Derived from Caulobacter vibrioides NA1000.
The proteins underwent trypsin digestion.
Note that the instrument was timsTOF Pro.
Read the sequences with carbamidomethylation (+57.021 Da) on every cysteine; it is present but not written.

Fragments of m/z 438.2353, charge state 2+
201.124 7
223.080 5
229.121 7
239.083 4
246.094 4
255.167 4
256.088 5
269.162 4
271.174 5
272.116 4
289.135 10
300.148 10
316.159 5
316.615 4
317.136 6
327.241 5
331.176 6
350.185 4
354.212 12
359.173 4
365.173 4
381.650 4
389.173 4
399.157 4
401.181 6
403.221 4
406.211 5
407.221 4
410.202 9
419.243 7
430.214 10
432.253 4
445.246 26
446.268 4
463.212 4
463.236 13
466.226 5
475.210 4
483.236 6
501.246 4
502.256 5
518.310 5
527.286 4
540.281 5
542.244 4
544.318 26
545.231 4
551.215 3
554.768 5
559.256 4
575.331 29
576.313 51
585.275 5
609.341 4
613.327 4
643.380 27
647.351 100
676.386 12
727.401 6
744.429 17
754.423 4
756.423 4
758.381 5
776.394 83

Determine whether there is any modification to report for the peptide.
No modification to report.

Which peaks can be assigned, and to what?
406.211 [y4], 463.236 [y5], 576.313 [y6], 647.351 [y7], 776.394 [y8], 229.121 [b2], 527.286 [b6], 331.176 [y3-18], 758.381 [y8-18], 201.124 [a2], 359.173 [int. LGGM]

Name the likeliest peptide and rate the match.
VEALGGMAK [0.99]

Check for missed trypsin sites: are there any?
It has none.

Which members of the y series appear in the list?
y4, y5, y6, y7 and y8.